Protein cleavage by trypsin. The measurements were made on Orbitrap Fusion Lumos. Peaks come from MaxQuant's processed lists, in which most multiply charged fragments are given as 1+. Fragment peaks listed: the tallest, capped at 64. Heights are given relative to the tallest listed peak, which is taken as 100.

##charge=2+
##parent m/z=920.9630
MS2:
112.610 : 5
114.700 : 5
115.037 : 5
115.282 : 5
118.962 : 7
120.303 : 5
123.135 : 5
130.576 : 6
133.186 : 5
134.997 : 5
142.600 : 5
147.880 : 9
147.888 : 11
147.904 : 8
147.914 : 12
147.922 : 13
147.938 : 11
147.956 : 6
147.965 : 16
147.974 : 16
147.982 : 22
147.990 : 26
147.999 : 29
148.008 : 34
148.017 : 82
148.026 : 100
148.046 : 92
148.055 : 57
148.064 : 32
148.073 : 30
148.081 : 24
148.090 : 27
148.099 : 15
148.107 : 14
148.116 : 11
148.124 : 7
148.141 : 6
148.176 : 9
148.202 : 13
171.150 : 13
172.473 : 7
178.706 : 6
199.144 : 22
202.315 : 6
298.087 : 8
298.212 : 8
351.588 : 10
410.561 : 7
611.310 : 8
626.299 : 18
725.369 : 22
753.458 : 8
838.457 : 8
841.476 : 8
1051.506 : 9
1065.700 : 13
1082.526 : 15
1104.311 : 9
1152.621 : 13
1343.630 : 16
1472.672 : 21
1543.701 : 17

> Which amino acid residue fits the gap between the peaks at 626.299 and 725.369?
It works out to 99.070, which fits valine (V) (residue mass 99.068).

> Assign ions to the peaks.
y6+ (725.37) | b2+ (199.14) | y12+ (1472.67) | y5+ (626.30) | y13+ (1543.70) | y11+ (1343.63) | y9+ (1082.53) | a2+ (171.15) | y7+ (838.46) | b3+ (298.21)

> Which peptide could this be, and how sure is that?
VVVAENFDEIVNNENK[Label:13C(6)15N(2)]
Probability correct: 99%

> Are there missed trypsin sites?
None.

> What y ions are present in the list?
y5, y6, y7, y9, y11, y12 and y13.

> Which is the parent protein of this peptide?
Protein disulfide-isomerase A3 (PDIA3, P30101), residues 380 to 395.

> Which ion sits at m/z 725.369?
Peak m/z 725.369 -> y6+: the last 6 residues (VNNENK), charge 1+.